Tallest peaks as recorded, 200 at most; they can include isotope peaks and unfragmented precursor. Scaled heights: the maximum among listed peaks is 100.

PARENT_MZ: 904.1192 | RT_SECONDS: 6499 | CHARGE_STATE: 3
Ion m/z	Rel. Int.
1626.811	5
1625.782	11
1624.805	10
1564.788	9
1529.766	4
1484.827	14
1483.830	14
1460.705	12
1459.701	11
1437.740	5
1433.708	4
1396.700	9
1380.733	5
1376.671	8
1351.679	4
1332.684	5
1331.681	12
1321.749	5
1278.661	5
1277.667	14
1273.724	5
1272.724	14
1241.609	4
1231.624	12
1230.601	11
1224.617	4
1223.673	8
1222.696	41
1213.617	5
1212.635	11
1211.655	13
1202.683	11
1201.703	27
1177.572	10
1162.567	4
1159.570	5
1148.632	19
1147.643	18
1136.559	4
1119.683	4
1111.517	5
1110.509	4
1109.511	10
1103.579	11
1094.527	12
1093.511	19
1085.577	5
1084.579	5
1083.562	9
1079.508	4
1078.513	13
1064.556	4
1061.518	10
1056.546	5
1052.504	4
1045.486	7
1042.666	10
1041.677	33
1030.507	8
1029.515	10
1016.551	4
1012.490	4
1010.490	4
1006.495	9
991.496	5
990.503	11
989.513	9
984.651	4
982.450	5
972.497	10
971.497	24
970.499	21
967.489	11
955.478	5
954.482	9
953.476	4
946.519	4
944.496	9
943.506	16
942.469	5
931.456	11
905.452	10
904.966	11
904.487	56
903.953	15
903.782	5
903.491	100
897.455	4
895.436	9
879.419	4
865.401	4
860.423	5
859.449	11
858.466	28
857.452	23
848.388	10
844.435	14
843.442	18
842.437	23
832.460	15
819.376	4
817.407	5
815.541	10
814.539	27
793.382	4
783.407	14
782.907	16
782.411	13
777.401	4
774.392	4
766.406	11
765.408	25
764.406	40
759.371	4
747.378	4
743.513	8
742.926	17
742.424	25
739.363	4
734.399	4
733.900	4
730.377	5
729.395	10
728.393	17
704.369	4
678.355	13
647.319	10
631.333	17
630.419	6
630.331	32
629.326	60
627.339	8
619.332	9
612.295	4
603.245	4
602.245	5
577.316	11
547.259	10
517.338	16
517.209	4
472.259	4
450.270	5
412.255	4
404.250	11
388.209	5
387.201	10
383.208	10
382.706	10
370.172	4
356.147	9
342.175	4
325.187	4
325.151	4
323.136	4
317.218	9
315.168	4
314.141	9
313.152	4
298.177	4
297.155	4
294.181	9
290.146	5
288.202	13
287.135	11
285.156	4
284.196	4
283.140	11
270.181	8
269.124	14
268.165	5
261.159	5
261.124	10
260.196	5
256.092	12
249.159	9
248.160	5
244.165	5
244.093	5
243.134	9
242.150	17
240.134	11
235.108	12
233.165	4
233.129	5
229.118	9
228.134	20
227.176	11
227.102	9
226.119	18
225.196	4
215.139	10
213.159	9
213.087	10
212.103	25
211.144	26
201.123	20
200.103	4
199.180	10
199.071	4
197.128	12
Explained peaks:
260.196  y2
317.218  y3
404.250  y4
517.338  y5
630.419  y6
743.513  y7
814.539  y8
984.651  y10
1041.677  y11
1201.703  y12
1272.724  y13
1483.830  y15
742.424  y15²⁺
287.135  b3
547.259  b5
819.376  b8
733.900  y15-NH3²⁺
269.124  b3-H2O
734.399  y15-NH3²⁺+i
742.926  y15²⁺+i
815.541  y8+i
1273.724  y13+i
1484.827  y15+i
Potential peptides: {"GTQLM(+15.99)NGTSM(+15.99)SSPNAC(+57.02)GGIALILSGLK": "strong"}
Chemical formula: C111H192N32O40S3
Precursor error: +8.2 ppm
Intensity explained: 14%
Backbone bonds with an ion: 15 of 26
Organism: Homo sapiens
Order taken from the database: G1-Q3, L4-M5, N6-T8, S9-S12, P13-N14, G18-I19, L26-K27

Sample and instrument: Species of origin: Homo sapiens. Cleaved with trypsin. Mass spectrometer: Q Exactive Plus. Fragmentation method: HCD.